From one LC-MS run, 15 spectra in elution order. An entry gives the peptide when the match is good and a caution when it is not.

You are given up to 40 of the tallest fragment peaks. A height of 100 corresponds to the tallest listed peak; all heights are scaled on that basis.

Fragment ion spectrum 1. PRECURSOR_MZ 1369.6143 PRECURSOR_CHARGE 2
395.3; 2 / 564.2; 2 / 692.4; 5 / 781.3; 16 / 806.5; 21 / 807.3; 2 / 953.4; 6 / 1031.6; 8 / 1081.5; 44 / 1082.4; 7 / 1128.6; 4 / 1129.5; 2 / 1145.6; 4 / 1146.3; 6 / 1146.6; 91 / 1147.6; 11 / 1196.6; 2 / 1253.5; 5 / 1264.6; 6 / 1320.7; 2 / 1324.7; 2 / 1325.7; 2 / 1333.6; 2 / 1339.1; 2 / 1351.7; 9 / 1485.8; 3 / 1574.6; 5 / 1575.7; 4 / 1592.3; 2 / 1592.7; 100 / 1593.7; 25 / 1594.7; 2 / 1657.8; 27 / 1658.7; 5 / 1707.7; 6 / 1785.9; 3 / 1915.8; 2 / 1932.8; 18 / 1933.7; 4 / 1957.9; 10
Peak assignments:
1592.7: y16
1146.6: b8
1081.5: y11
1657.8: b13
1593.7: y16 iso1
806.5: b5
1932.8: y19
781.3: y7
1147.6: b8 iso1
1957.9: b17
1031.6: b7
1082.4: y11 iso1
953.4: y9
1707.7: y17
1253.5: y13
692.4: b4
1574.6: y16-H2O
1658.7: b13 iso1
1933.7: y19 iso1
1128.6: b8-H2O
1485.8: b11
1785.9: b15
395.3: y3
807.3: b5 iso1
1915.8: y19-NH3
Best hit: (tmtpro)-GTTQNPQDPNQGDGAGDAEADYGR (prob. 90%)

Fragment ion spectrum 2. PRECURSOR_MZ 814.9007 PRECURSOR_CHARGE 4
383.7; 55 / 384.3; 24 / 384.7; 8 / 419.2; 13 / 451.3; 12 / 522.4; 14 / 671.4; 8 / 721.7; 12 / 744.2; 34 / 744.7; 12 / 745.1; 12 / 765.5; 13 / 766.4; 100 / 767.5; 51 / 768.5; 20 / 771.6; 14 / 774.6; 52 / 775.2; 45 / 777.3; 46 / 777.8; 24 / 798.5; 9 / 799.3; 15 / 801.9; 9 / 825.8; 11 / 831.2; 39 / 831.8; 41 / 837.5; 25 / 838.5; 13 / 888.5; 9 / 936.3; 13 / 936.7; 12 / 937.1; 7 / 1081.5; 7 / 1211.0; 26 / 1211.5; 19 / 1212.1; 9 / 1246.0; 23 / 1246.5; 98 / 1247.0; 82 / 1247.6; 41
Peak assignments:
766.4: y4
1246.5: b20^2
383.7: y4^2
774.6: b18^3
767.5: y4 iso1
831.2: b20^3
1211.0: b19^2
837.5: y5
799.3: b12^2
522.4: y2
936.3: b23^3
419.2: y5^2
838.5: y5 iso1
451.3: y1
1081.5: b17^2
Best hit: (tmtpro)-YDAANHHVISNASC(cam)TTNC(cam)VAPM(ox)AK(tmtpro) (prob. 90%)

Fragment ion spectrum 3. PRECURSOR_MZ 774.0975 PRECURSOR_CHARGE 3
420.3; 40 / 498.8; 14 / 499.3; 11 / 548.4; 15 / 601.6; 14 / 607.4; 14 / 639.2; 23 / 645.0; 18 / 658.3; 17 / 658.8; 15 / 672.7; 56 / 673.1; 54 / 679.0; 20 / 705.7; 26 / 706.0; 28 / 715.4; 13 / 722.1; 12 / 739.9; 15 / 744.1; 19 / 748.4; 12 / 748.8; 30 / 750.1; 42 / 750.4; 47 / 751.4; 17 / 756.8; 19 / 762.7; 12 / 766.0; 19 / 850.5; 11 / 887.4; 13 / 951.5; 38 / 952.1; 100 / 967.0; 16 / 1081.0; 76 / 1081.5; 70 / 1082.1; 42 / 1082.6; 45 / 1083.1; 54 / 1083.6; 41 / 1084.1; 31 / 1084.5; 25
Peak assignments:
420.3: b1
951.5: y15^2
658.3: b9^2
548.4: y2
887.4: b14^2
499.3: b2-H2O
850.5: b5
Best hit: (tmtpro)-DPAYVIYTSGSTGRPK(tmtpro) (prob. 90%)

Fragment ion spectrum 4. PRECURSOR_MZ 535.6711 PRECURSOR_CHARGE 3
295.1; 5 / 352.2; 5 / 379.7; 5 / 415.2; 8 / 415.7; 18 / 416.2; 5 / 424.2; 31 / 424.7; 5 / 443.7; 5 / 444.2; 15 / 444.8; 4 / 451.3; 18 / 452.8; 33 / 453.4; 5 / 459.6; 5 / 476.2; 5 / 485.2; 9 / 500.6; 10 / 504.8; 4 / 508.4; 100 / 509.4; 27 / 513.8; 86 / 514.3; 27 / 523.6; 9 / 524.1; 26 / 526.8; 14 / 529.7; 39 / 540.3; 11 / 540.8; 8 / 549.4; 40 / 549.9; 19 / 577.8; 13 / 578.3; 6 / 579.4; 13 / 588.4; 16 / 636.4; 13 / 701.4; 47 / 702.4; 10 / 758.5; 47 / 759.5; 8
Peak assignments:
508.4: y2
513.8: b8^2
701.4: b4
758.5: b5
549.4: b9^2
529.7: parent-H2O^3
452.8: y7^2
424.2: y6^2
451.3: y1
588.4: b3
636.4: y4
579.4: y3
577.8: b10^2
540.3: b9-H2O^2
702.4: b4 iso1
485.2: b7^2
759.5: b5 iso1
476.2: b7-H2O^2
379.7: b5^2
504.8: b8-H2O^2
Best hit: (tmtpro)-VALLGPNGAGK(tmtpro) (prob. 99%)

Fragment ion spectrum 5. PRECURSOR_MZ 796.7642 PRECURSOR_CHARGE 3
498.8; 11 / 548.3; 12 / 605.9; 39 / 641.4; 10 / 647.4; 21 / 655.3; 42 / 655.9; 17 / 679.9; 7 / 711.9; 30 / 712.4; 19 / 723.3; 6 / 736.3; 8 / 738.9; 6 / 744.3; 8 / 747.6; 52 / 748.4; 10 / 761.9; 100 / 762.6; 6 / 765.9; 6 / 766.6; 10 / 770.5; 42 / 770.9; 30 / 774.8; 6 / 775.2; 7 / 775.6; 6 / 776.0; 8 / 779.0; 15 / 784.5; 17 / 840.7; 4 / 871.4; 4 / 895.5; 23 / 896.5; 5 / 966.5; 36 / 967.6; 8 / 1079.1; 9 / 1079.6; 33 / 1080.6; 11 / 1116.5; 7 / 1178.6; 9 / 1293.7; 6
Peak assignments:
747.6: b12^2
655.3: b10^2
605.9: b9^2
966.5: y10
1079.6: y11
711.9: b11^2
895.5: y9
647.4: b4 or y7
784.5: b5
548.3: b8^2
1080.6: y11 iso1
498.8: b7^2
748.4: y8
766.6: b5-H2O
1079.1: b19^2
1178.6: y12
967.6: y10 iso1
1293.7: y13
896.5: y9 iso1
Best hit: (tmtpro)-ALGTHPDVDVIAFTGSTAVGR (prob. 99%)

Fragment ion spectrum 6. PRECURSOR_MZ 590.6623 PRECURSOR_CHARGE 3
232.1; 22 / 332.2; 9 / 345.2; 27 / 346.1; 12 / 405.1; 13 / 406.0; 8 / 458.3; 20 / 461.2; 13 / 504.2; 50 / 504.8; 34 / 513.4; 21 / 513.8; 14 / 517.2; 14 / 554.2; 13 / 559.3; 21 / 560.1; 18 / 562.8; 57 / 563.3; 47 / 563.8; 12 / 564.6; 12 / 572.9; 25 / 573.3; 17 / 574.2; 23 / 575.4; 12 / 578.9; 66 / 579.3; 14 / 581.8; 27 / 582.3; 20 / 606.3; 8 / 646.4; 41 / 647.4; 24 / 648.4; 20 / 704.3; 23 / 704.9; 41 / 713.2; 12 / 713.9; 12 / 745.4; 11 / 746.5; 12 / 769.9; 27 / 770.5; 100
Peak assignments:
562.8: b8^2
504.2: b7-H2O^2
646.4: y6
769.9: b12^2
345.2: y3
704.3: b11-H2O^2
232.1: y2
559.3: y5
513.4: b7^2
458.3: y4
713.9: b11^2
745.4: y7
606.3: b9^2
Best hit: (tmtpro)-FTQAGSEVSTLLGR (prob. 90%)

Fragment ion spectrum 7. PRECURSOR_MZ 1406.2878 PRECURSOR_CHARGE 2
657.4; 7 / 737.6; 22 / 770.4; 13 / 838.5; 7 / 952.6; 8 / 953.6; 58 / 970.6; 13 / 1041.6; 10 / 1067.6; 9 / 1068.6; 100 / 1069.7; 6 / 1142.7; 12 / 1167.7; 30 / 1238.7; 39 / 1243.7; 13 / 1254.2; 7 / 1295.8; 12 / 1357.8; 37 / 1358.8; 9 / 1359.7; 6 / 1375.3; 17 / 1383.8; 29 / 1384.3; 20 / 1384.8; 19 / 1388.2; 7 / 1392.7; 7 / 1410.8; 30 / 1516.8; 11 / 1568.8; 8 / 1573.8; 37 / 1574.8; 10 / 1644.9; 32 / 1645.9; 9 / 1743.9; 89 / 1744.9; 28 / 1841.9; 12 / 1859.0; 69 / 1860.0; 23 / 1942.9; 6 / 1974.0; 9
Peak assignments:
1068.6: b4
1743.9: y18
1859.0: y19
953.6: b3
1238.7: b6
1573.8: y16
1644.9: y17
1410.8: b8
1167.7: b5
1383.8: y14-H2O
1744.9: y18 iso1
1860.0: y19 iso1
737.6: b1
970.6: y9
770.4: y7
1243.7: y12
1142.7: y11
1841.9: b13
1295.8: b7
1516.8: y15
1574.8: y16 iso1
1041.6: y10
1645.9: y17 iso1
1974.0: y20
952.6: y9-H2O
1568.8: b10
838.5: b2
657.4: y6
1392.7: b8-H2O
1942.9: b14
1069.7: b4 iso1
Best hit: (tmtpro)-K(tmtpro)TDDVAGDGTTTATVLAQALVR (prob. 99%)

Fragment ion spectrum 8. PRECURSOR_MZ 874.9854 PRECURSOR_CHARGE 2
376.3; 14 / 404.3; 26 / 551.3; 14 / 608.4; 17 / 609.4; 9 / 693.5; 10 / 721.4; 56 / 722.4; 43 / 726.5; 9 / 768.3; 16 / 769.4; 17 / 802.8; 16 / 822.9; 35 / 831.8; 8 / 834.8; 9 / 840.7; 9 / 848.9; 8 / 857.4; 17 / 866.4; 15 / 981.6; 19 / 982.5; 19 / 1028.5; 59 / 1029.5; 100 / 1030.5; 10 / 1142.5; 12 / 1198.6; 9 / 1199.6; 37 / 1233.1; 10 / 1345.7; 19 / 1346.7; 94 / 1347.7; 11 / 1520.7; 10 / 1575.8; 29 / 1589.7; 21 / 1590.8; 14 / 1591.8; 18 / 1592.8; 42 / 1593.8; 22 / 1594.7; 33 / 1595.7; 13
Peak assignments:
1028.5: y10
721.4: b4
404.3: b1
981.6: b6
1345.7: y13
608.4: b3
768.3: y8
551.3: b2
376.3: a1
693.5: a4
1198.6: y12
609.4: b3 iso1
Best hit: (tmtpro)-VFGLPYPGGPAVDR (prob. 90%)

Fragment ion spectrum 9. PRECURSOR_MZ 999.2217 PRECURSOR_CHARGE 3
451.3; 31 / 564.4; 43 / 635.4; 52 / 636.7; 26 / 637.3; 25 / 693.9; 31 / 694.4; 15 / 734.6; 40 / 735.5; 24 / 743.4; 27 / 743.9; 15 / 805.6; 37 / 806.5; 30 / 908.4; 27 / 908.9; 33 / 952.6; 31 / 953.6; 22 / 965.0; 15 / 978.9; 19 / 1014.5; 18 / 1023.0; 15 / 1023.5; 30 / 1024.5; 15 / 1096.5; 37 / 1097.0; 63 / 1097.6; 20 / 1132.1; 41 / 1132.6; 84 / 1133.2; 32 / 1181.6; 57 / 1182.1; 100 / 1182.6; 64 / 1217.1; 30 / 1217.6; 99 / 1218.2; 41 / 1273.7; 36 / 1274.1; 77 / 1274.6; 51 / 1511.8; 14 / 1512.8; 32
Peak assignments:
1182.6: y21^2
1181.6: y9 or b21^2
635.4: y3
564.4: y2
1132.1: b20^2
734.6: y4
805.6: y5
1096.5: b19^2
1273.7: b23^2
952.6: y6
451.3: y1
1217.1: b22^2
1023.5: y7
743.4: b11^2
908.4: b15^2
636.7: b9^2
735.5: y4 iso1
953.6: y6 iso1
1023.0: b18^2
1024.5: y7 iso1
1511.8: y13
Best hit: (tmtpro)-ILTHC(cam)NTGALVSGGEGTAFAVALK(tmtpro) (prob. 90%)

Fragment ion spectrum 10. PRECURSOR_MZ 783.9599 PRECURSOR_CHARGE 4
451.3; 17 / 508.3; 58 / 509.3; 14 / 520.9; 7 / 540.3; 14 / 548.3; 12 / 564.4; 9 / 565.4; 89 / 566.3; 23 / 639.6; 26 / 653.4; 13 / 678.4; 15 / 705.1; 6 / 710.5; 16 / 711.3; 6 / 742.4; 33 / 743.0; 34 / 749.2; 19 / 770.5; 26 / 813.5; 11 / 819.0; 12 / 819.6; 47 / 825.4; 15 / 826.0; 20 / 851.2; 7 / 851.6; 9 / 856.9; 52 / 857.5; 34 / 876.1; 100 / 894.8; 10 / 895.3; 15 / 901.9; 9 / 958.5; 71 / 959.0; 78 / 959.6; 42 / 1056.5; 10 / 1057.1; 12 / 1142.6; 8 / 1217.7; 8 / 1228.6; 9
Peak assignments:
565.4: y3
959.0: b11^2
508.3: y2
819.6: y17^3
742.4: b10^2
566.3: y3 iso1
451.3: y1
678.4: y4 or b3
825.4: y10^2
509.3: y2 iso1
1057.1: b13^2
548.3: y3-NH3
564.4: b7^2
1217.7: y9
520.9: b6^2
Best hit: (tmtpro)-LIM(ox)QYASENIK(tmtpro)PVTLELGGK(tmtpro) (prob. 90%)

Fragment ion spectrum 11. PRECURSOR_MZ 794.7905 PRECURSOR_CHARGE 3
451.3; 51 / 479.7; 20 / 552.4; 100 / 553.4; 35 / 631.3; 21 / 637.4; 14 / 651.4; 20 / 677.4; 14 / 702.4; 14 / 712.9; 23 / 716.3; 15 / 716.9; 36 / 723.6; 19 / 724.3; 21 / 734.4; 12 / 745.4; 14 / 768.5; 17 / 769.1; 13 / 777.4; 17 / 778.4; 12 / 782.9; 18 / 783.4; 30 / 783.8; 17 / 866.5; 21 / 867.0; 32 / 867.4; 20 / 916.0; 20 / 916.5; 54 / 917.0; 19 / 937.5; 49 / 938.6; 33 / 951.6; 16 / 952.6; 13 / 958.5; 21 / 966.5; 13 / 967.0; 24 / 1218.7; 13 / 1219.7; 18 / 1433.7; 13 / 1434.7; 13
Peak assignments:
552.4: y2
451.3: y1
937.5: b6
716.9: b11^2
938.6: b6 iso1
867.0: b14^2
916.0: b15^2
651.4: y3
723.6: y11^2
951.6: y6
677.4: b4
966.5: b16^2
1218.7: b9
Best hit: (tmtpro)-DGSLLFPAINVNDAVTK(tmtpro) (prob. 90%)

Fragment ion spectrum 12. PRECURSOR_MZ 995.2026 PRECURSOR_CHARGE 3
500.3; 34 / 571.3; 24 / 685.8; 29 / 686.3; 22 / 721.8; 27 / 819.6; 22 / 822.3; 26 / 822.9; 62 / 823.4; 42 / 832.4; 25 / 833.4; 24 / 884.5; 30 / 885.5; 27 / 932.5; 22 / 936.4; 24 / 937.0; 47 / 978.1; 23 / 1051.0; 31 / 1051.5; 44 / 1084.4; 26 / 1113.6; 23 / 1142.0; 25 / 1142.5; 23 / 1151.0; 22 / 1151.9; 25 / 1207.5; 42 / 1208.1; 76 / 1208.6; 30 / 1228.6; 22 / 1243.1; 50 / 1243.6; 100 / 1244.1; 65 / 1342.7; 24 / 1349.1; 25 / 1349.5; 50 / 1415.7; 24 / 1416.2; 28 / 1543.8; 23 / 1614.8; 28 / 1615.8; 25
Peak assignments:
822.9: b13^2
1243.1: b21^2
937.0: b15^2
1207.5: b20^2
500.3: y4
1051.0: b17^2
884.5: y8
685.8: b10^2
721.8: b11^2
1142.0: b19-H2O^2 or b19-NH3^2
832.4: b5
1349.1: b23^2
571.3: y5
1342.7: a10
1151.0: b19^2
Best hit: (tmtpro)-LDTVVVSSQHASDIDLDSLLAPDIR (prob. 90%)

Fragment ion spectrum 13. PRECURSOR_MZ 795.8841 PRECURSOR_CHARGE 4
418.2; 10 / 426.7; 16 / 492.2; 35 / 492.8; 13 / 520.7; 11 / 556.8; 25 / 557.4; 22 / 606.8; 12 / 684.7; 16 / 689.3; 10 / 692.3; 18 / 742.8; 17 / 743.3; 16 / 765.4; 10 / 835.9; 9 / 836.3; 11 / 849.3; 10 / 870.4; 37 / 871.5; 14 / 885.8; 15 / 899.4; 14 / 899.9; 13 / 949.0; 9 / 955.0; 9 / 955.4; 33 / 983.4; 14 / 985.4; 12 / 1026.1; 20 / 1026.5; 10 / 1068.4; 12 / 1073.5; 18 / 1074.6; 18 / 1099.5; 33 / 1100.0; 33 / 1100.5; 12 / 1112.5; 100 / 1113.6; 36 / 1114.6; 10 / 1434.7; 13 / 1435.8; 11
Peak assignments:
1112.5: y9
870.4: b5
1113.6: y9 iso1
492.2: b6^2
955.4: a6
1099.5: y20^2
556.8: y9^2
1026.1: b17-H2O^2
1074.6: b18-H2O^2
885.8: b14^2
899.4: y16^2
871.5: b5 iso1
983.4: b6
985.4: b16^2
836.3: b13^2
689.3: b4-H2O
849.3: y15^2
949.0: y17^2
Best hit: (tmtpro)-DAESYLGEDVTDAVVTVPAYFDDTQR (prob. 90%)

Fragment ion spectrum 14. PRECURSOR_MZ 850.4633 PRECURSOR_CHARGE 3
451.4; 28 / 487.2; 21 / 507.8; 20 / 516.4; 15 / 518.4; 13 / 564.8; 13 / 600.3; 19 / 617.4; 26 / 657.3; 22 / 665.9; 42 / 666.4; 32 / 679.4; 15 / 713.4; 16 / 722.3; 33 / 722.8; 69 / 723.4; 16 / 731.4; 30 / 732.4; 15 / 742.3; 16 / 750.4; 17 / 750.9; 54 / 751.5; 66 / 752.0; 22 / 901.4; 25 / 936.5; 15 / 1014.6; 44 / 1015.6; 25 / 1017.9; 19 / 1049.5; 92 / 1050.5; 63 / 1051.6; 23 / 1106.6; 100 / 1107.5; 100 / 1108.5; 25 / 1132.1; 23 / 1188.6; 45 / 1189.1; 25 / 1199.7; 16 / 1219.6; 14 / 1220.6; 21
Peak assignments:
1106.6: y10
1049.5: y9
722.8: b12^2
1050.5: y9 iso1
750.9: b13^2
1188.6: b21^2
1014.6: b7
665.9: b11^2
451.4: b6^2
617.4: b3
1015.6: b7 iso1
1132.1: b20^2
507.8: b7^2
1017.9: b18^2
600.3: b3-NH3
750.4: y6
713.4: b12-H2O^2 or b4-H2O
516.4: y4
936.5: b17^2
679.4: y5
1219.6: y11
518.4: b2
Best hit: (tmtpro)-NVVNIGIGGSDLGPAMAYEVLR (prob. 99%)

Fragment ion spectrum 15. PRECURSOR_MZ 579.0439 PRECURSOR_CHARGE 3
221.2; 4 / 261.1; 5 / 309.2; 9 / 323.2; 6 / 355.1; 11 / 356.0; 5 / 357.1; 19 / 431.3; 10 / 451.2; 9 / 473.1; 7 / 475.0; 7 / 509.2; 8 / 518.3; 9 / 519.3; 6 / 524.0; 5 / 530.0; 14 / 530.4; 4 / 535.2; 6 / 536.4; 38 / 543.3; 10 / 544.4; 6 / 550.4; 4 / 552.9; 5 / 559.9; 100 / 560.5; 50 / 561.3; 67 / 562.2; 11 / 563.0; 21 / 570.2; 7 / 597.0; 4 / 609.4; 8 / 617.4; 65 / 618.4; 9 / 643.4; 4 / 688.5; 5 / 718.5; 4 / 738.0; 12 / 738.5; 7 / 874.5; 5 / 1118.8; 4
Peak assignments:
559.9: y10^2
617.4: b3
563.0: b8^2
518.3: b2
618.4: b3 iso1
609.4: y11^2
1118.8: y10
Best hit: (tmtpro)-NVVPPLLSPLLLR (prob. 60%)

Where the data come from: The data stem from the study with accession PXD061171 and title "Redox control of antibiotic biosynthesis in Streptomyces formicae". The sample analysed here came from Streptomyces formicae. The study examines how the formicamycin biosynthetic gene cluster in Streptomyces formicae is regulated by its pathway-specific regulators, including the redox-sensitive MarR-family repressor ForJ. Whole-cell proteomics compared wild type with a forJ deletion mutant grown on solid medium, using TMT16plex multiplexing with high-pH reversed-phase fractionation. Sample conditions: material: whole-cell biomass; medium: SFM agar; time: 5 days growth. Peptides were produced with trypsin as the protease. Instrument and fragmentation method: Orbitrap Eclipse, CID. Fragment tolerance: 0.5 m/z.